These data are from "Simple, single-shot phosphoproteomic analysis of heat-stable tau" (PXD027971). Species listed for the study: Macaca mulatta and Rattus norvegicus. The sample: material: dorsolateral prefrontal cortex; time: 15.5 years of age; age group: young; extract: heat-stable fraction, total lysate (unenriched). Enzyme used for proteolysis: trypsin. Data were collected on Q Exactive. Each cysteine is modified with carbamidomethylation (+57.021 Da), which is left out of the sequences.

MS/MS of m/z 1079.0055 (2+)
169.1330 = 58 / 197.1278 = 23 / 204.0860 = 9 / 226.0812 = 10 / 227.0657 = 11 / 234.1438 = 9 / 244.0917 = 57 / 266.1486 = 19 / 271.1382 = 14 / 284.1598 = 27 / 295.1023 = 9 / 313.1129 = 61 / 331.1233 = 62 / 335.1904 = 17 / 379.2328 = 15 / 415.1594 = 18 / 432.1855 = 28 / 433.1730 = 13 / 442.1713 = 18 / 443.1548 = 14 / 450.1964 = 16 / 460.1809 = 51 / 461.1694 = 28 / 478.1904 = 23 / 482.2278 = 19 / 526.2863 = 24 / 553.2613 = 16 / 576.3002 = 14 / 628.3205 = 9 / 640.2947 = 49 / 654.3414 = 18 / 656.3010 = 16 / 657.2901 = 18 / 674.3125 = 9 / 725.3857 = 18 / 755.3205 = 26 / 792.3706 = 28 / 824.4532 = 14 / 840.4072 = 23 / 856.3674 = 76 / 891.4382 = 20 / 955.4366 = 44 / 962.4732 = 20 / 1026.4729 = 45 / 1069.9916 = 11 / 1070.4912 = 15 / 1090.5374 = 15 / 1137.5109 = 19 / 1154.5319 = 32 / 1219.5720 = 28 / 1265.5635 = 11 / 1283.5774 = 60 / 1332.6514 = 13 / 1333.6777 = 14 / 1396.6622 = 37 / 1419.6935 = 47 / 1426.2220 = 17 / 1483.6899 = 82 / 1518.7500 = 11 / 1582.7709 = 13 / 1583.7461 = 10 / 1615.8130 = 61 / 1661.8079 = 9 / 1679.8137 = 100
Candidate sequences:
#1 QDSFPVSLEQAVTDSAM[Oxidation]TSK | 0.99
Modified residues: oxidation on M17; Elemental formula: C90H145N23O36S; Matched intensity: 87%; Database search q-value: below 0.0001; Observed mass: 2155.996 Da; Residues whose order the peaks leave open: Q1-D2, P5-V6, S19-K20
Fragment ions: 234.1438 [y2], 335.1904 [y3], 482.2278 [y4], 553.2613 [y5], 640.2947 [y6], 755.3205 [y7], 856.3674 [y8], 955.4366 [y9], 1026.4729 [y10], 1154.5319 [y11], 1283.5774 [y12], 1396.6622 [y13], 1483.6899 [y14], 1679.8137 [y16], 840.4072 [y16^2], 244.0917 [b2], 331.1233 [b3], 478.1904 [b4], 674.3125 [b6], 576.3002 [y6-64], 792.3706 [y8-64], 891.4382 [y9-64], 962.4732 [y10-64], 1090.5374 [y11-64], 1137.5109 [y11-17], 1219.5720 [y12-64], 1265.5635 [y12-18], 1332.6514 [y13-64], 1419.6935 [y14-64], 1518.7500 [y15-64], 1615.8130 [y16-64], 1661.8079 [y16-18], 226.0812 [b2-18], 227.0657 [b2-17], 313.1129 [b3-18], 460.1809 [b4-18], 461.1694 [b4-17], 656.3010 [b6-18], 657.2901 [b6-17], 450.1964 [a4], 1069.9916 [precursor-18^2], 1070.4912 [precursor-17^2], 169.1330 [PV-28 internal], 197.1278 [PV internal], 266.1486 [PVS-18 internal], 284.1598 [PVS internal], 526.2863 [PVSLE internal], 654.3414 [PVSLEQ internal]